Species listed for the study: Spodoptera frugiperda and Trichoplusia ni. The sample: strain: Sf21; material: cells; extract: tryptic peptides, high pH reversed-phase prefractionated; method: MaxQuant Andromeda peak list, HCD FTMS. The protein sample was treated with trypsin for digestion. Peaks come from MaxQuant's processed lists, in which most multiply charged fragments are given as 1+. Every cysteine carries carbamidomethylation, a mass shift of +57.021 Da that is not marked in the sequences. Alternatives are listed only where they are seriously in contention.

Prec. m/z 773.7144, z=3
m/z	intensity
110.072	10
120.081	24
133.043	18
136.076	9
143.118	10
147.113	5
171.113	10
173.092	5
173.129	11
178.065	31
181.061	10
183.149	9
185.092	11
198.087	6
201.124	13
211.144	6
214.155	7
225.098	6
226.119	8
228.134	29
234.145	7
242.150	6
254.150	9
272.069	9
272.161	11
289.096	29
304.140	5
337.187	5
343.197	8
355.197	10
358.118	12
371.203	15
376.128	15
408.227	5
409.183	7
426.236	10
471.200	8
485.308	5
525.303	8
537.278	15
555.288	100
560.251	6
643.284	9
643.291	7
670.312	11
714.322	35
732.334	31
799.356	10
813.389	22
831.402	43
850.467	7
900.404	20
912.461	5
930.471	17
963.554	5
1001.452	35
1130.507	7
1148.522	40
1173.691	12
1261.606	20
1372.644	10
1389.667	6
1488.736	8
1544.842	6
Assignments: 555.288: y5 | 831.402: b8 | 1148.522: y10 | 1001.452: y9 | 714.322: b7-H2O | 732.334: b7 | 289.096: b2 | 228.134: internal VQ | 120.081: imm(F) | 813.389: b8-H2O | 900.404: y8 | 1261.606: y11 | 133.043: a1 | 930.471: b9 | 376.128: b3 | 537.278: y5-H2O | 371.203: y3 | 201.124: internal SL | 358.118: b3-H2O | 670.312: y6 | 185.092: internal PS | 173.129: internal SL-CO | 272.161: internal SLA | 143.118: internal AV-CO | 171.113: internal AV | 110.072: imm(H) | 799.356: y7 | 1372.644: y12-NH3 | 643.284: b6-H2O | 272.069: b2-NH3 | 254.150: internal SLA-H2O | 343.197: internal ATAV | 471.200: b4-H2O | 1488.736: y13 | 234.145: y2 | 214.155: internal QL-CO | 1130.507: y10-H2O | 409.183: internal PSHS | 1389.667: y12 | 242.150: internal QL | 225.098: internal SH | 560.251: b5 | 912.461: b9-H2O | 147.113: y1 | 173.092: internal AT
Best candidate: CQSLATAVVQLFTTEDPSHSK
Confidence in the match: 0.99
Precursor error: +0.0 ppm
Cleavages seen: 16 of 20
Source protein: Actin nucleation-promoting factor WASL (LOC118262439, A0A9R0CUK9)
Residues: 28-48
Measured neutral mass: 2318.121 Da
Order not shown by the fragments: C1-Q2, L4-A5, T6-A7, P17-S18